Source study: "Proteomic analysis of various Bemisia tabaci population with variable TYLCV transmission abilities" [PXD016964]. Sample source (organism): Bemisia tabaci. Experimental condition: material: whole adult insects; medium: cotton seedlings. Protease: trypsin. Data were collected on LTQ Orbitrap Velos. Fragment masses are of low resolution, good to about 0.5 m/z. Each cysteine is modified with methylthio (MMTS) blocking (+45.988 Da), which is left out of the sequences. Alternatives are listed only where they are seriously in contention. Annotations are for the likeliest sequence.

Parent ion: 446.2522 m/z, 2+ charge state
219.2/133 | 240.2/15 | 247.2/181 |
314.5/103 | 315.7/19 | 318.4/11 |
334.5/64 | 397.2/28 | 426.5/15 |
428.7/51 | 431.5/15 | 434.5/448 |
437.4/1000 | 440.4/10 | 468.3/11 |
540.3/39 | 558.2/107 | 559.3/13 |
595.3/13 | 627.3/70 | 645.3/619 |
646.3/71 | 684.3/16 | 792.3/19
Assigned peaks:
219.2,a2
247.2,b2
314.5,y6-H2O 2+
334.5,b3
397.2,y7 2+
437.4,precursor-H2O 2+
540.3,y5-H2O
558.2,y5
559.3,y5 isotope
627.3,y6-H2O
645.3,y6
646.3,y6 isotope
Candidate peptides:
1) VFSPVQSK | 0.99
Modified residues: none
Molecular formula: C41H66N10O12
Monoisotopic mass: 890.4862 Da
Mass error: +4.1 ppm
Matched intensity: 79%
Cleavages seen: 3 of 7
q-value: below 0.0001
Source protein: Zasp-like motif domain-containing protein (BEMITA_LOCUS12184, A0A9P0AMC1)
Position in protein: 146-153
Protein's organism: Bemisia tabaci
Residues the ladder does not order: P4-K8